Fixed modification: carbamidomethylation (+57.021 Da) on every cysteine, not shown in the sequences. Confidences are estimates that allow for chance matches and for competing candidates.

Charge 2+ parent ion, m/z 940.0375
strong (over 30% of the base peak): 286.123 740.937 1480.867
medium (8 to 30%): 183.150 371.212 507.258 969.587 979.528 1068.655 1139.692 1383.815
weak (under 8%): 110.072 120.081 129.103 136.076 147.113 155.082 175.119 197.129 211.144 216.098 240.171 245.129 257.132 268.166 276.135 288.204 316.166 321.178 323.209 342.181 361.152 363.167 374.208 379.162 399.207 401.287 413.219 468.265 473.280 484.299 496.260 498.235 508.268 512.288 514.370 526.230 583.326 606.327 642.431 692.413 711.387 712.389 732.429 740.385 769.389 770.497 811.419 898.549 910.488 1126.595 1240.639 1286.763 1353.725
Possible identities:
  MGPLPPFAVAQGAQLLIR - confident, 99%
Intensity explained: 78% | Organism: Homo sapiens | Residues whose order the peaks leave open: M1-P3, G12-A13
Fragment annotation:
740.937	y14 2+
1480.867	y14
286.123	b3
371.212	a4
969.587	y9
1383.815	y13
1068.655	y10
183.150	int(PL-CO)
1139.692	y11
770.497	y7
898.549	y8
413.219	int(PPFA)
468.265	a5
512.288	int(PPFAV)
175.119	y1
496.260	b5
1286.763	y12
268.166	int(GPL)
120.081	immonium F
692.413	y13 2+
342.181	int(PPF)
211.144	int(PL)
399.207	b4
316.166	int(PFA)
583.326	int(PPFAVA)
732.429	y14-NH3 2+
712.389	a7
811.419	b8
155.082	int(GP)
245.129	int(PF)
740.385	b7
910.488	b9
288.204	y2
642.431	y5
401.287	y3
514.370	y4

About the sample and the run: Sample from Homo sapiens. The fragments were produced by HCD.